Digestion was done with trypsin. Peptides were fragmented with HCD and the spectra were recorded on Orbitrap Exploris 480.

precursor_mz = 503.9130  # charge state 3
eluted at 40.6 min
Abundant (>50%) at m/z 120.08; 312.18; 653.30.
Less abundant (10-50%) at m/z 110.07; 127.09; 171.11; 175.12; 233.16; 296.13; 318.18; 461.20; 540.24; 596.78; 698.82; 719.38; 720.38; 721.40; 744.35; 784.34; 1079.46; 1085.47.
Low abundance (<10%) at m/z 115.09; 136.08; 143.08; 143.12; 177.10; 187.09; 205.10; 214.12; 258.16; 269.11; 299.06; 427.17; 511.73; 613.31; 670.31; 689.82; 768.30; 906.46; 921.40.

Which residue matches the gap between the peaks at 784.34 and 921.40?
The peaks are 137.06 apart, matching histidine (H) with residue mass 137.06.

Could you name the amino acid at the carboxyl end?
The residue is arginine (R).

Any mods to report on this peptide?
No.

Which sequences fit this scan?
{"IGFIGTHMPEDHR": "near certain, 99%"}

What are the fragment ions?
312.18: y2 | 653.30: y5 | 120.08: F immonium | 698.82: y12^2+ | 540.24: y9^2+ | 784.34: y6 | 175.12: y1 | 171.11: b2 | 110.07: H immonium | 596.78: y10^2+ | 296.13: internal GTH | 318.18: b3 | 1079.46: y9 | 461.20: y7^2+ | 921.40: y7 | 670.31: y11^2+ | 143.12: a2 | 689.82: y12-18^2+ | 269.11: internal HM | 177.10: internal GF-28 | 205.10: internal GF | 511.73: y8^2+